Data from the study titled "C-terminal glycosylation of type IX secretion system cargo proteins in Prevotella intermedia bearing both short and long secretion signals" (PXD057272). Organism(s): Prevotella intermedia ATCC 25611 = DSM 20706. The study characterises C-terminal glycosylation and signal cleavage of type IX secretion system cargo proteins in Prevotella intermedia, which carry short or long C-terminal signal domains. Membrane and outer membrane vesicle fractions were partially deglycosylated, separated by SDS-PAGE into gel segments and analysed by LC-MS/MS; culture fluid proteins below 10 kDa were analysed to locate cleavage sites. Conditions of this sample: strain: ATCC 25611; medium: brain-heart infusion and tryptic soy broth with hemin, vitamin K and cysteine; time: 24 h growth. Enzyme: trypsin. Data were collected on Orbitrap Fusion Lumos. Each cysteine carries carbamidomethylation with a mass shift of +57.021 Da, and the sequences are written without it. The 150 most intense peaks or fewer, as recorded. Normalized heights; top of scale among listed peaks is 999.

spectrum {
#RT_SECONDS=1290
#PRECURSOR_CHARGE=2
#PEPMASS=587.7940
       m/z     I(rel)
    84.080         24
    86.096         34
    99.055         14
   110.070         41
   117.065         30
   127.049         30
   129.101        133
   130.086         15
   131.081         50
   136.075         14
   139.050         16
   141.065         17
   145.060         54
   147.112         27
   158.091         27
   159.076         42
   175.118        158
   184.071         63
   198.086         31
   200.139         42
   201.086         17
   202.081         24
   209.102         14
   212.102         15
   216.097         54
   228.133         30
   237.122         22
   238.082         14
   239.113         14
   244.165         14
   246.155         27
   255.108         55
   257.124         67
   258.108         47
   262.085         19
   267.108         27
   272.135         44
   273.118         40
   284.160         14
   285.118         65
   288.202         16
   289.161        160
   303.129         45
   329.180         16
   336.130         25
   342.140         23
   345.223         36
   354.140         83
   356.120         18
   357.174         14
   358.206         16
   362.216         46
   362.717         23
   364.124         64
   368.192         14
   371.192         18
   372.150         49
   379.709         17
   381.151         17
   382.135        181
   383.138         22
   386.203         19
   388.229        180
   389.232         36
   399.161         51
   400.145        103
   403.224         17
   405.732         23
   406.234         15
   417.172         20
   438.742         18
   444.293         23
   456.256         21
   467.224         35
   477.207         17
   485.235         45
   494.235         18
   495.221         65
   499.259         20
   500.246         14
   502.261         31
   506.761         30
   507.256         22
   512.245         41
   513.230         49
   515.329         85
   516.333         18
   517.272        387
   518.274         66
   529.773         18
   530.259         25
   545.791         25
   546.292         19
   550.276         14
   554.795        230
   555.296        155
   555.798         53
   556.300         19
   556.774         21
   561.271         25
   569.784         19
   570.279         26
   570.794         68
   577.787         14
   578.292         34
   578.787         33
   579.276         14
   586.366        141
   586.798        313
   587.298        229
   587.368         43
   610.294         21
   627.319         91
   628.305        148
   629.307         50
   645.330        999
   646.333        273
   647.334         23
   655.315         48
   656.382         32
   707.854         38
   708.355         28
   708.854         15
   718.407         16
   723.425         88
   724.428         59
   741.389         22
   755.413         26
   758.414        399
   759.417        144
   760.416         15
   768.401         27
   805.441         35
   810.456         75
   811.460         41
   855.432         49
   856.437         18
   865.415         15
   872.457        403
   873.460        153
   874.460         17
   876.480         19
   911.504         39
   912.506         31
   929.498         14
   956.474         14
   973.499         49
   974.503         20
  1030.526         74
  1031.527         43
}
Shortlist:
#1 GSGTNIQEVNR (confidence 99%)
PTMs: none | Elemental formula: C46H79N17O19 | Precursor error: -0.3 ppm | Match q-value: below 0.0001 | Source protein: Signal recognition particle protein (ffh, A0A2M8TPJ8) | Residues: 401-411 | Residues the ladder does not order: G1-S2
Explained peaks:
imm(L/I): 86.096
a2: 117.065
b2-H2O: 127.049
int. GT-CO: 131.081
int. GT-H2O: 141.065
b2: 145.060
y1-NH3: 158.091
int. GT: 159.076
y1: 175.118
b3-H2O: 184.071
int. TN-H2O: 198.086
int. NI-CO: 200.139
b3: 202.081
int. TN: 216.097
int. NI: 228.133
int. GTN-H2O: 255.108
int. QE: 258.108
y2-NH3: 272.135
int. GTN: 273.118
b4-H2O: 285.118
y2: 289.161
b4: 303.129
int. TNI: 329.180
int. QEV: 357.174
int. IQE: 371.192
y6++: 379.709
int. GTNI: 386.203
y3: 388.229
y3 isotope: 389.232
b5-H2O: 399.161
b5-NH3: 400.145
b5: 417.172
int. NIQE: 485.235
y4-H2O: 499.259
y4-NH3: 500.246
a6: 502.261
y9-H2O++: 506.761
y9-NH3++: 507.256
b6-H2O: 512.245
b6-NH3: 513.230
y4: 517.272
y4 isotope: 518.274
b6: 530.259
y10-H2O++: 550.276
precursor-H2O++: 578.787
precursor-NH3++: 579.276
y5-H2O: 627.319
y5-NH3: 628.305
y5-NH3 isotope: 629.307
y5: 645.330
y5 isotope: 646.333
y5 2nd isotope: 647.334
y6-NH3: 741.389
y6: 758.414
y6 isotope: 759.417
y6 2nd isotope: 760.416
y7-NH3: 855.432
y7-NH3 isotope: 856.437
y7: 872.457
y7 isotope: 873.460
y7 2nd isotope: 874.460
y8-NH3: 956.474
y8: 973.499
y8 isotope: 974.503
y9: 1030.526
y9 isotope: 1031.527
Probably mixed in: GGM(+15.99)TSHAAVVAR/2 at m/z 586.79, with y2 246.155, b3 262.085, y3 345.223, y4 444.293, y5 515.329, y6 586.366, y7 723.425, y8 810.456, y9 911.504